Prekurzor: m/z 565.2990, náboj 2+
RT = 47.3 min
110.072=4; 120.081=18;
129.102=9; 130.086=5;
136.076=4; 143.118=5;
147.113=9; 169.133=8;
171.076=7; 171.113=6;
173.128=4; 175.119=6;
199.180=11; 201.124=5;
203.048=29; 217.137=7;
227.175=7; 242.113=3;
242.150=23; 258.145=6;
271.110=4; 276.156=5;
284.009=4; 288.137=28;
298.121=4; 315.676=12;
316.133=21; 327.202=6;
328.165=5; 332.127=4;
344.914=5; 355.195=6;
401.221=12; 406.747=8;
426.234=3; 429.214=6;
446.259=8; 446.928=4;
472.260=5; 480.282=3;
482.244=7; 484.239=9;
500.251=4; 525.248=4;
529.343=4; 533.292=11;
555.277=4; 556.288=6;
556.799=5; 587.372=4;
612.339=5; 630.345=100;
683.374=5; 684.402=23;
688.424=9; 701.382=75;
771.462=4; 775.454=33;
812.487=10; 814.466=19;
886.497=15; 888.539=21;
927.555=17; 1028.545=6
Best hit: (ac)-C(cam)LLAPSGLEK (confidence 99%)
Chemical formula: C49H84N12O16S
Calculated mass: 1128.5849 Da
Explained intensity: 63%
Bonds covered: 8 of 9
From protein: Aldehyde dehydrogenase family 3 member B2 (ALDH3B2, P48448)
Organism: Homo sapiens
Order not shown by the fragments: G7-L8
Labelled peaks:
y1-H2O	129.102
y1-NH3	130.086
GL-CO internal	143.118
y1	147.113
GL internal	171.113
LL-CO internal	199.180
b1	203.048
LL internal	227.175
PSG internal	242.113
y2-H2O	258.145
y2	276.156
a2	288.137
b2-H2O	298.121
y6++	315.676
b2	316.133
PSGL internal	355.195
a3	401.221
b3	429.214
y4	446.259
a4	472.260
b4-H2O	482.244
PSGLE internal	484.239
b4	500.251
y5	533.292
precursor-H2O++	556.288
y6-H2O	612.339
y6	630.345
y7-H2O	683.374
y7	701.382
y8	814.466
y9	927.555

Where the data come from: Biological source: Homo sapiens. Fragmentation | HCD.